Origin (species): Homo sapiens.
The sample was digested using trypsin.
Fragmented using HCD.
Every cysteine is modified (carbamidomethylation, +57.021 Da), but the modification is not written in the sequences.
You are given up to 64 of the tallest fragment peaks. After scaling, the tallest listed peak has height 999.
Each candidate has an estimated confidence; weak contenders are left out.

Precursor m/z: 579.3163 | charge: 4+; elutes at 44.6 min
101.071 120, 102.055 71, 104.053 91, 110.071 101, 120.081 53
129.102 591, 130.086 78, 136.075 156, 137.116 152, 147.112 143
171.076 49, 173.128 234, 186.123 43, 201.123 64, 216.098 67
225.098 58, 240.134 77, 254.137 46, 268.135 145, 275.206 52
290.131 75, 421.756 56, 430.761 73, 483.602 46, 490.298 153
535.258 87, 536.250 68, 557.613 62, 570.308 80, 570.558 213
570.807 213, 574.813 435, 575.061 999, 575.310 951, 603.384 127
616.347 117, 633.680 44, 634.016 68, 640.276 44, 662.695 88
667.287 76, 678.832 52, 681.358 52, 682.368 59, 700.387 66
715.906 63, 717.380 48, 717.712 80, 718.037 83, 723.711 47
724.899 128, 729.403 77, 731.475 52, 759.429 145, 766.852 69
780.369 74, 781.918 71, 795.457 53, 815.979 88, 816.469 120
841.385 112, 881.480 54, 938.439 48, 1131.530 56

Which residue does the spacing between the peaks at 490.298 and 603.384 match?
A residue mass of 113.084, that of leucine or isoleucine (L/I), matches the observed gap of 113.086.

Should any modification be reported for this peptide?
None to report.

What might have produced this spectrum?
QSLSHMLSAKLEEEKLSQKK
Confidence: very high

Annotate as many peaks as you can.
147.112 y1
275.206 y2
490.298 y4
603.384 y5
731.475 y6
430.761 y7++
616.347 y10++
715.906 y12++
759.429 y13++
815.979 y14++
881.480 y15++
633.680 y16+++
662.695 y17+++
700.387 y18+++
729.403 y19+++
216.098 b2
129.102 y1-H2O
130.086 y1-NH3
421.756 y7-H2O++
535.258 b5-H2O
536.250 b5-NH3
268.135 b5-H2O++
667.287 b6-NH3
780.369 b7-NH3
938.439 b9-NH3
101.071 a1
574.813 parent-H2O++++
575.061 parent-NH3++++
173.128 internal-SL-CO
201.123 internal-SL
225.098 internal-SH
102.055 immonium E
104.053 immonium M
110.071 immonium H
575.310 parent-NH3++++ M+1
634.016 y16+++ M+1

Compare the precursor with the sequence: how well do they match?
The deviation from the calculated m/z of 579.3163 is -0.1 ppm.

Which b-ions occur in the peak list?
b2.

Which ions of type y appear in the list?
y1, y2, y4, y5, y6, y7, y10, y12, y13, y14, y15, y16, y17, y18 and y19.

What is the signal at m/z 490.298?
The signal at m/z 490.298 is annotated y4: the last 4 residues (SQKK), charge 1+.